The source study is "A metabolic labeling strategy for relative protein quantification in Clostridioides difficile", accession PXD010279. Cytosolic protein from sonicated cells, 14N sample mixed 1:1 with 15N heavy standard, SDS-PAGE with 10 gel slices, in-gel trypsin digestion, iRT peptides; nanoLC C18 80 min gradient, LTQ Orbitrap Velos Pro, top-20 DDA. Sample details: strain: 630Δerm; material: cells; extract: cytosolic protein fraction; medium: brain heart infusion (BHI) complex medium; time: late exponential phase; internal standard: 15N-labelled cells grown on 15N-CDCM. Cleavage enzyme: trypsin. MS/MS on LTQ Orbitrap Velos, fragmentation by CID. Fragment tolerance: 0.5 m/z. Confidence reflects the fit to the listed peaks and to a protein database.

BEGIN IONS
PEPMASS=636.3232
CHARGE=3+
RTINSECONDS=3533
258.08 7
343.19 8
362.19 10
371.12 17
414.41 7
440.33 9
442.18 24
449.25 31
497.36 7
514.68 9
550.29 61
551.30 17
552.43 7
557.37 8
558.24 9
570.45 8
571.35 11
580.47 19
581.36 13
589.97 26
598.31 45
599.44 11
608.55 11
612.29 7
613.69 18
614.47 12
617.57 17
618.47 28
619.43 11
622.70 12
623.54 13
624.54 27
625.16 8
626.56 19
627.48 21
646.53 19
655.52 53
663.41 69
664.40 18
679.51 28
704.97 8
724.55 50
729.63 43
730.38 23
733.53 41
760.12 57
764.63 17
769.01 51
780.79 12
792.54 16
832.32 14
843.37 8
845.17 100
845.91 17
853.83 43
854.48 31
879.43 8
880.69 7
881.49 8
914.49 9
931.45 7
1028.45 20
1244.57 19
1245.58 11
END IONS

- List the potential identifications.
  SLGLAGVMGGANSEITSNTK
Confidence: 99%

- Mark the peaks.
  m/z 663.41: y6
m/z 550.29: y5
m/z 655.52: y13++
m/z 769.01: y16++
m/z 598.31: b7
m/z 853.83: y18++
m/z 729.63: b16++
m/z 733.53: y15++
m/z 449.25: y4
m/z 679.51: b15++
m/z 589.97: y12++
m/z 442.18: b5
m/z 1028.45: b12
m/z 1244.57: b14
m/z 664.40: y6 iso1
m/z 371.12: b4
m/z 551.30: y5 iso1
m/z 792.54: y7
m/z 622.70: b14++
m/z 1245.58: b14 iso1
m/z 599.44: b7 iso1
m/z 362.19: y3
m/z 914.49: b11
m/z 440.33: y8++
m/z 514.68: b12++
m/z 558.24: b13++
m/z 704.97: y14++
m/z 343.19: a4
m/z 879.43: y8
m/z 843.37: b10
m/z 258.08: b3
m/z 497.36: y9++